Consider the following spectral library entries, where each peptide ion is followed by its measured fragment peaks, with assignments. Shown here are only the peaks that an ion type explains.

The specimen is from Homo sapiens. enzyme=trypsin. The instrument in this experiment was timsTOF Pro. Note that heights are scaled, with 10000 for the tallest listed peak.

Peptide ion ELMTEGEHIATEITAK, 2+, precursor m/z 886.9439
(877.931 10000) (parent-H2O++), (733.413 8460) (y7), (700.361 7224) (y13++), (1169.617 4252) (y11), (846.491 4208) (y8), (765.883 3942) (y14++), (662.372 2744) (y6), (1040.475 2713) (b9)
(457.210 2679) (b4-H2O), (899.390 2561) (a8), (983.550 2250) (y9), (432.284 2143) (y4), (1298.639 1442) (y12), (662.285 1378) (b12-H2O++), (649.822 1292) (y12++), (927.399 1238) (b8)
(419.159 1217) (internal MTEG), (691.359 1173) (y13-H2O++), (346.179 1033) (a3), (661.286 1022) (b6), (769.351 1012) (b14-H2O++), (1454.684 1012) (b13), (561.318 958) (y5)
Assignment confidence: 0.99